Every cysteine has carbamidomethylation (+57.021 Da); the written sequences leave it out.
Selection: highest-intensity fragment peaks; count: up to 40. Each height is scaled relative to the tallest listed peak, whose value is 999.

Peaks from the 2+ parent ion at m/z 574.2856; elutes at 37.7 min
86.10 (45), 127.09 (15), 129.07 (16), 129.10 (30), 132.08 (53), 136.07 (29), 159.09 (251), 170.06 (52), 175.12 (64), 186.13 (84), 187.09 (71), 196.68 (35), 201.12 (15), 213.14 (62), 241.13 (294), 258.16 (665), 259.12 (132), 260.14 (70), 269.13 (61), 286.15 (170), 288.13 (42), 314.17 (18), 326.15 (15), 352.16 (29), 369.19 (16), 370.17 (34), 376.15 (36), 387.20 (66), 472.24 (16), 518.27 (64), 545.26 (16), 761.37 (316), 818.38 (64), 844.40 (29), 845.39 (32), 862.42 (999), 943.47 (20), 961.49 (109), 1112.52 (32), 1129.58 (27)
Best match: WVTWGTQNR (confident, 99%)
Explained intensity: 70%
From protein: Glutamine synthetase (SMACR_07837, A0A8S8ZSJ5)
Protein positions: 766-774
Organism: Sordaria macrospora
Precursor neutral mass: 1146.557 Da
Fragment annotation: 175.12 is y1+, 518.27 is y4+, 761.37 is y6+, 862.42 is y7+, 961.49 is y8+, 286.15 is b2+, 387.20 is b3+, 844.40 is y7-H2O+, 845.39 is y7-NH3+, 943.47 is y8-H2O+, 472.24 is y8-H2O++, 369.19 is b3-H2O+, 258.16 is a2+, 201.12 is int VT, 260.14 is int TW-CO, 288.13 is int TW, 159.09 is imm W

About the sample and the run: Organism of origin: Sordaria macrospora. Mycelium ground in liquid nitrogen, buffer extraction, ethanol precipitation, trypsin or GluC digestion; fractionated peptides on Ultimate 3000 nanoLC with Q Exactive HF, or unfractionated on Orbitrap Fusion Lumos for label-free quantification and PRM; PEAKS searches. Recorded for this sample: strain: R19027 (wild type); genotype: wild type; genome: PRJNA391581; material: mycelium; time: 7 days; medium: BMM liquid medium; method: trypsin digestion, pH 8. Enzymatic digestion was performed using trypsin.